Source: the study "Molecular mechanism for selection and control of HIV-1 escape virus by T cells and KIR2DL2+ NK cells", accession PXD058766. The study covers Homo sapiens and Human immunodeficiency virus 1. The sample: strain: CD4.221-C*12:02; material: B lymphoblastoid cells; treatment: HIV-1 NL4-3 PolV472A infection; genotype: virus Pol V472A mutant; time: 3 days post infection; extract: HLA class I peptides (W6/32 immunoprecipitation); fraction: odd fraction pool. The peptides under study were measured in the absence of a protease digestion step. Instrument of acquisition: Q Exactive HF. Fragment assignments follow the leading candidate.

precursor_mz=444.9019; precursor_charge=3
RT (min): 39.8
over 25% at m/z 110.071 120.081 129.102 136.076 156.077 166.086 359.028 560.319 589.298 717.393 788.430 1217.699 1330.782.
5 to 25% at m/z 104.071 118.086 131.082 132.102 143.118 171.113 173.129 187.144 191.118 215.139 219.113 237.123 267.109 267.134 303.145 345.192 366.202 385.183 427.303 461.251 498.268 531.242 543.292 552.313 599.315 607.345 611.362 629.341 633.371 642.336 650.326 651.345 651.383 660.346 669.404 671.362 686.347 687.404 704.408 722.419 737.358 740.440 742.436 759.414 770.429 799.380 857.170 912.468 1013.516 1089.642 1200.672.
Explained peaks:
- 110.071: imm. H
- 120.081: imm. F
- 156.077: y1
- 267.109: y2-NH3
- 385.183: y3
- 461.251: b4
- 498.268: y4
- 543.292: b5-NH3
- 560.319: b5
- 599.315: y5
- 629.341: b6-H2O
- 686.347: y6
Leading candidate: KAFNVSSTLTQH
Reliability: 0.99
Mods: none
Calculated monoisotopic mass: 1331.6834 Da
Share of listed intensity explained: 25%
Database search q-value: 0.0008
Protein match: Zinc finger protein 724 (ZNF724, A8MTY0)
Species: Homo sapiens
Observed mass: 1331.684 Da